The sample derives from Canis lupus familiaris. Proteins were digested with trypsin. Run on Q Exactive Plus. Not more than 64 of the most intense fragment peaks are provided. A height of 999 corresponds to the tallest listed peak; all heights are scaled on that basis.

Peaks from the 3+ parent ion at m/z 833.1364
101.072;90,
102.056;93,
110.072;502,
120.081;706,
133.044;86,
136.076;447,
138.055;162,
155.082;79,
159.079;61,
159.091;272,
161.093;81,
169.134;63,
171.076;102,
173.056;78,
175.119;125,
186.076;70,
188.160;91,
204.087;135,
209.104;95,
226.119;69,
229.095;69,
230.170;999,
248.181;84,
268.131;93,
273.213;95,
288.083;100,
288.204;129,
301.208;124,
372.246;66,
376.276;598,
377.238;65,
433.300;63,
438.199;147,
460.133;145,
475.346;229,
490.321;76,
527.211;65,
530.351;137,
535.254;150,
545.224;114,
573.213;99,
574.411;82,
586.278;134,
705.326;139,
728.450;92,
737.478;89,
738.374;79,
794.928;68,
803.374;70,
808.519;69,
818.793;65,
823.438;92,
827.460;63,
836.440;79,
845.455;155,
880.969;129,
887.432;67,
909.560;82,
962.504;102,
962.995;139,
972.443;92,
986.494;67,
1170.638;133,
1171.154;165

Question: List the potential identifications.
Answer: [TMT6plex]-AAFQNRPSSTWLTAYVVK[TMT6plex] - secure, 99%

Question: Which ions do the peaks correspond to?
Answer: 230.17 = whole tag, 120.08 = F immonium, 376.28 = y1, 136.08 = Y immonium, 159.09 = W immonium, 475.35 = y2, 845.46 = b13^2+, 1170.64 = b9-18, 880.97 = b14^2+, 301.21 = b1, 962.50 = b15^2+, 273.21 = a1, 101.07 = Q immonium, 737.48 = y4, 909.56 = y6, 574.41 = y3, 836.44 = b13-18^2+, 808.52 = y5, 794.93 = b12^2+, 372.25 = b2, 827.46 = precursor-17^3+

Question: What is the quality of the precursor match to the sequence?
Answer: Using the theoretical m/z of 833.1371, one obtains an error of -0.8 ppm.